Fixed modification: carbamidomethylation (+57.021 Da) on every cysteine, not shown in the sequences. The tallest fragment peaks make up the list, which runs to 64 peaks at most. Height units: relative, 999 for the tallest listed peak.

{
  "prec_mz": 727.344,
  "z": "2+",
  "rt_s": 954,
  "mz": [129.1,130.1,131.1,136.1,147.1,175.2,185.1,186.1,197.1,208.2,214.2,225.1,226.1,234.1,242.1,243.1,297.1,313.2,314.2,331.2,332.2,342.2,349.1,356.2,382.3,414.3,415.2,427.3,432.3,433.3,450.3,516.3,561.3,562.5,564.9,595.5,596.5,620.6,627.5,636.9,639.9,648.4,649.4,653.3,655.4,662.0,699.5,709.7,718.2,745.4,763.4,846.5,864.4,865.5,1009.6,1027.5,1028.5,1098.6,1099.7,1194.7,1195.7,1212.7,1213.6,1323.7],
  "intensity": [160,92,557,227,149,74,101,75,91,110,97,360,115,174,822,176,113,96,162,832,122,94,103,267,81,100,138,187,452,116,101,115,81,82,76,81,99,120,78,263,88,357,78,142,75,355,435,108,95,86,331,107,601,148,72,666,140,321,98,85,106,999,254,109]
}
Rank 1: IQNAYTDSETPSK
ID confidence: very high, 99%
Modified residues: none; Elemental formula: C61H96N16O25; Calculated mass: 1452.6733 Da; Bond coverage: 11 of 12; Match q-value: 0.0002; Source protein: Tryptophan--tRNA ligase (trpS, P57602); Position in protein: 221-233; Measured neutral mass: 1452.673 Da; Order not shown by the fragments: I1-Q2
Annotation:
129.1,y1-H2O
136.1,Imm-Y
147.1,y1
214.2,a2
225.1,b2-NH3
234.1,y2
242.1,b2
313.2,y3-H2O
314.2,y3-NH3
331.2,y3
356.2,b3
382.3,y7++
414.3,y4-H2O
415.2,y4-NH3
427.3,b4
432.3,y4
433.3,y4 iso1
561.3,y5
648.4,y6
649.4,y6 iso1
662.0,y12-H2O++
718.2,parent-H2O++
763.4,y7
864.4,y8
865.5,y8 iso1
1009.6,y9-H2O
1027.5,y9
1028.5,y9 iso1
1098.6,y10
1099.7,y10 iso1
1212.7,y11
1213.6,y11 iso1

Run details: Species: Buchnera aphidicola str. APS (Acyrthosiphon pisum). Recorded for this sample: strain: APS (symbiont of Acyrthosiphon pisum); material: Buchnera cells isolated from pea aphids; host: Acyrthosiphon pisum line LSR1, 4th instar. The peptides result from digestion with trypsin. Which instrument? Orbitrap Fusion. The fragment scans are low resolution (about ±0.5 m/z).